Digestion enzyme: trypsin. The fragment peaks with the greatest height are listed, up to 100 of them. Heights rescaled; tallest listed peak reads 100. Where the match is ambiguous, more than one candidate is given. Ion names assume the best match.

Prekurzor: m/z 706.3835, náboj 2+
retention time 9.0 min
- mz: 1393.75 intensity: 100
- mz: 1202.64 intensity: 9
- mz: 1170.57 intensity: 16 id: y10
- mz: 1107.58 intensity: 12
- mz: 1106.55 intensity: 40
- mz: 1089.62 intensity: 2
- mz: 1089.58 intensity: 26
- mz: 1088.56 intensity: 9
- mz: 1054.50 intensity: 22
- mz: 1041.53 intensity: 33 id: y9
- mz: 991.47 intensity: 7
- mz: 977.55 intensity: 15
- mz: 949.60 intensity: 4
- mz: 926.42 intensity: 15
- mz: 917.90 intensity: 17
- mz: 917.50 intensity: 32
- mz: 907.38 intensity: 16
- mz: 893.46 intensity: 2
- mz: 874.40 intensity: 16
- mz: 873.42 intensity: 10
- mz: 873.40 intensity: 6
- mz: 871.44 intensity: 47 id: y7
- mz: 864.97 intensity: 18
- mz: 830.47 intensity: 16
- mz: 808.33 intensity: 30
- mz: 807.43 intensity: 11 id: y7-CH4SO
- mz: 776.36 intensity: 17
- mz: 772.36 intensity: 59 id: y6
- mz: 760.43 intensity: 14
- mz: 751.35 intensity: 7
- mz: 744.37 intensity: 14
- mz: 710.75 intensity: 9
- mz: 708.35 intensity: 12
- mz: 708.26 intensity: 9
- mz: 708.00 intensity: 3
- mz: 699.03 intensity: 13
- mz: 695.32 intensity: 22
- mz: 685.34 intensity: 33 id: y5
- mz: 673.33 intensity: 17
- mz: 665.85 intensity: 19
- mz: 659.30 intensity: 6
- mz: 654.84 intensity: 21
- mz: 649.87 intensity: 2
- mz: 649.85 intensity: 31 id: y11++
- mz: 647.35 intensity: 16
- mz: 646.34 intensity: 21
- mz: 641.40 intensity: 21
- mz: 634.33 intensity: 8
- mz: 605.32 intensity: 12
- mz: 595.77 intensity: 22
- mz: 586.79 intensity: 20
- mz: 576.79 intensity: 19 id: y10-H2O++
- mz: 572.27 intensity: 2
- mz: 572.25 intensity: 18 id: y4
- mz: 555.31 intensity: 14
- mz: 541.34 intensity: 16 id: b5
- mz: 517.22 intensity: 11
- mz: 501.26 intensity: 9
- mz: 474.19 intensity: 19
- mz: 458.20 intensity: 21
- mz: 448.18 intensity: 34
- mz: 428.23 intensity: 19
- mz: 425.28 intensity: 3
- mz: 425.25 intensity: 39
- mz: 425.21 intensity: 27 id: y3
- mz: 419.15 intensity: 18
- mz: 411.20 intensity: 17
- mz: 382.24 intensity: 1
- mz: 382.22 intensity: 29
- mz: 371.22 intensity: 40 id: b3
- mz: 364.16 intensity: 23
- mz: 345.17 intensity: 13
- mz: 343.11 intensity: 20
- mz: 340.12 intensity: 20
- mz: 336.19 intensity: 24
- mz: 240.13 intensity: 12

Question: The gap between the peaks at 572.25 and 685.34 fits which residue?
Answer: Delta = 113.09; match: leucine or isoleucine (L/I) (residue mass 113.08).

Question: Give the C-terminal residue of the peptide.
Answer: Arginine, symbol R.

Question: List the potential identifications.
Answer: LKEGIVSIM(ox)SYR (confidence 0.99)

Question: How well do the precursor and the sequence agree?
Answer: The calculated value is m/z 706.3843, and the resulting error is -1.2 ppm.

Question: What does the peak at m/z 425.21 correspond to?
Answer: The peak at m/z 425.21 comes from y3, that is, the last 3 residues (SYR), charge 1+.

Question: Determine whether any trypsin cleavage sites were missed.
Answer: 1 missed, following K2.